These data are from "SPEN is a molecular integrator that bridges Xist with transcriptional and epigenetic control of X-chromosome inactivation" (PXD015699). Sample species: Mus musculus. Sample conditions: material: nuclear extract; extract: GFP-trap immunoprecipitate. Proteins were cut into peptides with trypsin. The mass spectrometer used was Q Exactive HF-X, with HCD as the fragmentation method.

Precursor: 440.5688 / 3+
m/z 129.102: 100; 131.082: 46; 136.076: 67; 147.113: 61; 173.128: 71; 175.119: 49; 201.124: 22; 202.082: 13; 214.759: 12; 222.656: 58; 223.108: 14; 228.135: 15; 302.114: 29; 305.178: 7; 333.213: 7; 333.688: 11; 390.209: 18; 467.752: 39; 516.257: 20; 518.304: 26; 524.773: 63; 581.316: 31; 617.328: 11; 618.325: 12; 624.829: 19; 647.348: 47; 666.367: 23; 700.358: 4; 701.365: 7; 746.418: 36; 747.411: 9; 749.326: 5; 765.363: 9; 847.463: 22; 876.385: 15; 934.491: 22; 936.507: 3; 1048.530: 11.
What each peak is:
131.082	a2
173.128	internal SL-28
175.119	y1
201.124	internal SL
202.082	internal NS
228.135	internal LN
390.209	y3
467.752	y8^2+
516.257	y9-17^2+
518.304	y4
524.773	y9^2+
581.316	y10^2+
624.829	y11^2+
647.348	y5
746.418	y6
847.463	y7
934.491	y8
1048.530	y9
Interpretation: ASLNSTVEKTNR - 99%
Chemical formula: C53H94N18O21
Calculated mass: 1318.6841 Da
Explained intensity: 55%
Cleavages seen: 10 of 11
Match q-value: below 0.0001
Species: Mus musculus
Observed mass: 1318.685 Da
Order not shown by the fragments: T10-N11